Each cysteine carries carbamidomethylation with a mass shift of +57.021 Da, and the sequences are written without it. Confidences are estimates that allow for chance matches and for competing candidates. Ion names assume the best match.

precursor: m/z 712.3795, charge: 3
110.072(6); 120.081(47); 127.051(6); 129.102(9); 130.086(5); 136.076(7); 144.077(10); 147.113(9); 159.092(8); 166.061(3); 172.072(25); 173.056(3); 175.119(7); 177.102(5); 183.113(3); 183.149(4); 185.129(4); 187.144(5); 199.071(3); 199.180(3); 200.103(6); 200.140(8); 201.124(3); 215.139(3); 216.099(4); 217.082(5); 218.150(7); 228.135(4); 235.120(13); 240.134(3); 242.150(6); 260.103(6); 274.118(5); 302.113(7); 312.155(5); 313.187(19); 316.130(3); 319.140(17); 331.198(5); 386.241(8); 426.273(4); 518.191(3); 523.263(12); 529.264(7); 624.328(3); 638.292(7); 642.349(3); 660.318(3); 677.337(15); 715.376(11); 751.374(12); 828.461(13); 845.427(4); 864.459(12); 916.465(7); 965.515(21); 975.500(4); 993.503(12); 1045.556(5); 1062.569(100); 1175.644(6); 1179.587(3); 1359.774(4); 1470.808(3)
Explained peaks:
147.113,y1 +K
218.150,y2 +A
386.241,y4 +PA
715.376,y7 +NTN
828.461,y8 +L
965.515,y9 +H
1062.569,y10 +P
1175.644,y11 +I
1359.774,y13 +AL
172.072,b2 +NG
319.140,b3 +F
129.102,y1-18
130.086,y1-17
200.140,y2-18
201.124,y2-17
1470.808,y14-17
302.113,b3-17
518.191,b5-17
144.077,a2
185.129,internal AL
187.144,internal TL-28
199.071,internal DT-18
200.103,internal QA
215.139,internal TL
216.099,internal NT
217.082,internal DT
228.135,internal LN
235.120,internal PH
240.134,internal PAA
242.150,internal LQ
313.187,internal LQA
426.273,internal LQAL
677.337,internal PHLNTN
110.072,imm H
120.081,imm F
Match: NGFDTLQALIPHLNTNPAAK 99%
PTMs: none; Calculated mass: 2134.1171 Da; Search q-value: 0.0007; Neutral mass: 2134.117 Da

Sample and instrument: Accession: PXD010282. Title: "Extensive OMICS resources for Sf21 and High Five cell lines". Species in the dataset: Spodoptera frugiperda and Trichoplusia ni. Conditions of this sample: strain: Sf21; material: cells; extract: tryptic peptides, high pH reversed-phase prefractionated; method: MaxQuant Andromeda peak list, HCD FTMS. Enzymatic digestion was performed using trypsin. Fragment peaks have been charge-reduced to 1+ wherever their charge could be determined.